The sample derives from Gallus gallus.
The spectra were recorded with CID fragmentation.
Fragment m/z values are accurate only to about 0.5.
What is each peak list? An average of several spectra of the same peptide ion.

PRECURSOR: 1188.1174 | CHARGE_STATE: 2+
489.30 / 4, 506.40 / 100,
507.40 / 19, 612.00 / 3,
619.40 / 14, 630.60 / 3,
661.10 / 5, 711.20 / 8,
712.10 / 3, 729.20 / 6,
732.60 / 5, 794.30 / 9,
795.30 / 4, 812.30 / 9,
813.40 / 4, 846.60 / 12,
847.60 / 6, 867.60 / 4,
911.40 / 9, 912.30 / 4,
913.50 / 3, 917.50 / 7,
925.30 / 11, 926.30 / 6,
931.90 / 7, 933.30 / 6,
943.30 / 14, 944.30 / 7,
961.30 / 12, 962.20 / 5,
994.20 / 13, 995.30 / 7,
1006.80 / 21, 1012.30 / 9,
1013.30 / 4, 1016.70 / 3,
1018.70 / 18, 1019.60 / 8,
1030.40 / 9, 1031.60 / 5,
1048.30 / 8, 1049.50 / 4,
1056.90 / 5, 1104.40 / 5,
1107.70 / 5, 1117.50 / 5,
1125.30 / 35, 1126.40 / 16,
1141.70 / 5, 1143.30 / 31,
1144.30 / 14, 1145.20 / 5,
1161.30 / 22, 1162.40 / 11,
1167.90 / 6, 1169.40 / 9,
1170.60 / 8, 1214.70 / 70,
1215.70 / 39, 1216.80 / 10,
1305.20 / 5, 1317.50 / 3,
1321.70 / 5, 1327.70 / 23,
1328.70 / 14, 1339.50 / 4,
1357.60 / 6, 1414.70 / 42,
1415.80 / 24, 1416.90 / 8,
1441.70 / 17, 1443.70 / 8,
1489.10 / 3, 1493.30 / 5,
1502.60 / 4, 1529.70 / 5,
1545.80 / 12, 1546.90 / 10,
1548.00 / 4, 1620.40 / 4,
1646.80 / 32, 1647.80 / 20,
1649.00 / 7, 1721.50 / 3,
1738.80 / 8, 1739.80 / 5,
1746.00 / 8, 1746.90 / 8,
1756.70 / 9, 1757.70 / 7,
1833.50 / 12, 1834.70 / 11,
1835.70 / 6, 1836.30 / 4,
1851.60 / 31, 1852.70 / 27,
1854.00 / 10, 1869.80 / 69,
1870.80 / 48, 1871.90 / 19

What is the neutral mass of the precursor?
Take the m/z, subtract 1.00728, multiply what remains by 2, and you get 2374.220 Da.

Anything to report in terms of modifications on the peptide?
No, none to report.

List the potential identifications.
1. EGDQSLVTMSLPVTANLIPSFR (99%)

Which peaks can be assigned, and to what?
y4 = 506.40; y4+i = 507.40; y5 = 619.40; b7-18 = 711.20; b7 = 729.20; b8-18 = 812.30; y7 = 846.60; y7+i = 847.60; y8 = 917.50; a9 = 933.30; b9-18 = 943.30; b9 = 961.30; b9+i = 962.20; y9 = 1018.70; y9+i = 1019.60; b10-18 = 1030.40; b10-18+i = 1031.60; b10 = 1048.30; b10+i = 1049.50; y10 = 1117.50; b11 = 1161.30; b11+i = 1162.40; y11 = 1214.70; y11+i = 1215.70; y12 = 1327.70; y12+i = 1328.70; b13-18 = 1339.50; b13 = 1357.60; y13 = 1414.70; y13+i = 1415.80; b14-17 = 1441.70; b15 = 1529.70; y14 = 1545.80; y14+i = 1546.90; y15 = 1646.80; y15+i = 1647.80; b17-18 = 1738.80; y16 = 1746.00; y16+i = 1746.90; b17 = 1756.70; b17+i = 1757.70; b18 = 1869.80; b18+i = 1870.80